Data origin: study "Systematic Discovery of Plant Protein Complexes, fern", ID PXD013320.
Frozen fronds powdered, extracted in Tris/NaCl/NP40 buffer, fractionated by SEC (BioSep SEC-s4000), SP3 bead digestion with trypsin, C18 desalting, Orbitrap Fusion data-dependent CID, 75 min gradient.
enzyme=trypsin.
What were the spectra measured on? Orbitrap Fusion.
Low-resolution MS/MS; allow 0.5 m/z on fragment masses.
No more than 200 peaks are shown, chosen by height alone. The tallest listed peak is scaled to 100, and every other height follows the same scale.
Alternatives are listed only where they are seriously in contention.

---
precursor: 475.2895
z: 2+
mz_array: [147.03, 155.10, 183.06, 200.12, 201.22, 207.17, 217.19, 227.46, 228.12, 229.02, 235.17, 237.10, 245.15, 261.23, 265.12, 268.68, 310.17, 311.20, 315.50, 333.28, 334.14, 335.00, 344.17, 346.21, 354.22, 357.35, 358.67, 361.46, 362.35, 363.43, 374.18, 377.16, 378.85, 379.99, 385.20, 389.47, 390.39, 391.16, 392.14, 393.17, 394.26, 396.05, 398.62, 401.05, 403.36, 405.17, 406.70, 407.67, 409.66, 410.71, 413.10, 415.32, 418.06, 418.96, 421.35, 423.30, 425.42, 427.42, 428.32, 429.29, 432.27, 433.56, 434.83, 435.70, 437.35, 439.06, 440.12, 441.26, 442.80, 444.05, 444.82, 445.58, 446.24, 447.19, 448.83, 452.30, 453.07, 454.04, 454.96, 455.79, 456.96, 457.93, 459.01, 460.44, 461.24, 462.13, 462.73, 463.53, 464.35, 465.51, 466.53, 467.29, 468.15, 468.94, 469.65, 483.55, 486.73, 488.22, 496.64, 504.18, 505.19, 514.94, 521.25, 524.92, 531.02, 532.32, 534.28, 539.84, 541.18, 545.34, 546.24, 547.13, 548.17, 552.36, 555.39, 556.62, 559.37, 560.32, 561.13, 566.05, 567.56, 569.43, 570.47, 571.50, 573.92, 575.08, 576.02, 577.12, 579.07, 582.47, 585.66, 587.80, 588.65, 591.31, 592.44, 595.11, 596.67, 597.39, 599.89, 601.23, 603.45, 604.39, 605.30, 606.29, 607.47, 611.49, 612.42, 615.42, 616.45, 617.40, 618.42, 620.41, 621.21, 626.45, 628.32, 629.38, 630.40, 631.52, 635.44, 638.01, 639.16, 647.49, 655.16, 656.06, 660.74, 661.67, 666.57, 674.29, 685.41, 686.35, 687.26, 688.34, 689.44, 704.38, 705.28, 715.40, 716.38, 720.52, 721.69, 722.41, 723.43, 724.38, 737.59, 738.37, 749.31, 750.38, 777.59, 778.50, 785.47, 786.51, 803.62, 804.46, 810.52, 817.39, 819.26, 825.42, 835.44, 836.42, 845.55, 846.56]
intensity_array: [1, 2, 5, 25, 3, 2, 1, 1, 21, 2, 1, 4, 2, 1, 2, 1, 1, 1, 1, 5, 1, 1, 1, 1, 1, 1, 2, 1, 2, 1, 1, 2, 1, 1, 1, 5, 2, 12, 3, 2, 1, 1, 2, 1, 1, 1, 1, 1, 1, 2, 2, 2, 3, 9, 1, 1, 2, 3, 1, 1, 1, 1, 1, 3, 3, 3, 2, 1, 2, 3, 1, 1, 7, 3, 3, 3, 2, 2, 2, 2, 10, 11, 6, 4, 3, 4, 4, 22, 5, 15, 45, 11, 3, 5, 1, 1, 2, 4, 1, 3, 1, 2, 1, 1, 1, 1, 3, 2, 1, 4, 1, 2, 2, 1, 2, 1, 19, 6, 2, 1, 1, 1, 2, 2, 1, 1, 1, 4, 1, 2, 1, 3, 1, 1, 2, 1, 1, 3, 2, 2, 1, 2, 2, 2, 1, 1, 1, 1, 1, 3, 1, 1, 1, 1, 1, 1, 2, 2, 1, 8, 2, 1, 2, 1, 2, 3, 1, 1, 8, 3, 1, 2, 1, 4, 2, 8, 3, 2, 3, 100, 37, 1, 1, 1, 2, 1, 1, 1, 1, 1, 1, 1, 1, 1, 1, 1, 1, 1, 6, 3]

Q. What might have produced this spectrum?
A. NLYLISVK (confident, 99%)

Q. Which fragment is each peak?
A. 200.12 = a2; 228.12 = b2; 333.28 = y3; 391.16 = b3; 392.14 = b3 iso1; 446.24 = y4; 447.19 = y4 iso1; 466.53 = p-H2O++; 504.18 = b4; 559.37 = y5; 560.32 = y5 iso1; 617.40 = b5; 618.42 = b5 iso1; 722.41 = y6; 723.43 = y6 iso1

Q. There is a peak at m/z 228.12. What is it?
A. The peak at m/z 228.12 is b2: the first 2 residues (NL), charge 1+.

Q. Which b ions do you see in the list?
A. b2, b3, b4 and b5.

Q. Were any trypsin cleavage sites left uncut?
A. No site was missed.